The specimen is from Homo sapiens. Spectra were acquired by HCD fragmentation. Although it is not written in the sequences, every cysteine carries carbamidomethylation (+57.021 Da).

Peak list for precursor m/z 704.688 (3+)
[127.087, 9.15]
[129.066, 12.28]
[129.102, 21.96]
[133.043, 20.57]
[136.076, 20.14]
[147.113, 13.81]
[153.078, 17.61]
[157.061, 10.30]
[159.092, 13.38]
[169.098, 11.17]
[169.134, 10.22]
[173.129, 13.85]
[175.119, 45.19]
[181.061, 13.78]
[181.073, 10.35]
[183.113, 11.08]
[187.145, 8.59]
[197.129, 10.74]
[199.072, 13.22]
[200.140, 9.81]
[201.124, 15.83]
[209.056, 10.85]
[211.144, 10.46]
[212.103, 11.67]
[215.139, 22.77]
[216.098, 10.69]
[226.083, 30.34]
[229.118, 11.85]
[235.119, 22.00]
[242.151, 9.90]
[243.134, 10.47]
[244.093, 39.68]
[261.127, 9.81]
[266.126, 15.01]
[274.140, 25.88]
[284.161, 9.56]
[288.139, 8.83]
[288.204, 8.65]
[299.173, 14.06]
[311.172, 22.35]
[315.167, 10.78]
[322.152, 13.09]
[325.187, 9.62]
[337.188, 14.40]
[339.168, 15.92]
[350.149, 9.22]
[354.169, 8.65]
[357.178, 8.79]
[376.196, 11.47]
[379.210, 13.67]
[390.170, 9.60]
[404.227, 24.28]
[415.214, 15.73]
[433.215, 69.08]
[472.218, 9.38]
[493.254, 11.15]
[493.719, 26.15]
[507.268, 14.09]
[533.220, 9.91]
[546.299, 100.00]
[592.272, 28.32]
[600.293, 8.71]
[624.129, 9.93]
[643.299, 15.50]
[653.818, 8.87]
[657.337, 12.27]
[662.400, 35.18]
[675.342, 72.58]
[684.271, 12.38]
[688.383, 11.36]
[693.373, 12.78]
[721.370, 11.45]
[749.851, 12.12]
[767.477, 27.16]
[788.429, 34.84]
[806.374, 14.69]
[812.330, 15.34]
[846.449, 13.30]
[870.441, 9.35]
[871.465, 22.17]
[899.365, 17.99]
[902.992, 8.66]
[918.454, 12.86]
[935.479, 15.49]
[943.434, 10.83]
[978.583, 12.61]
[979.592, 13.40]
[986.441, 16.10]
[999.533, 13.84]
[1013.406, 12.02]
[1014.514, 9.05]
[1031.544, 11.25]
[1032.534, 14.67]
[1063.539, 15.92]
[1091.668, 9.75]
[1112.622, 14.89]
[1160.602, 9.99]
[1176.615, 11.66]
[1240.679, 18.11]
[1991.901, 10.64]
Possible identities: {"ENLSNLHQLQM[+15.9949]LELGSNR": "almost certain"}
Modified residues: oxidation on M11
Monoisotopic mass: 2111.0430 Da
Taxon: Homo sapiens
Observed mass: 2111.042 Da
What each peak is: y1+ 175.12, a2+ 216.10, b2-H2O+ 226.08, b2+ 244.09, int. NLS 315.17, b3-H2O+ 339.17, b3+ 357.18, y3+ 376.20, int. LHQ 379.21, int. M[+15.9949]LE 390.17, y4+ 433.22, int. NLHQ 493.25, int. HQLQ 507.27, y5+ 546.30, b11-H2O++ 653.82, y6-H2O+ 657.34, y6+ 675.34, y12++ 721.37, y7+ 788.43, y8-CH4SO+ 871.47, b8-H2O+ 918.45, y8+ 935.48, b9-H2O+ 1031.54, y9+ 1063.54, y10+ 1176.62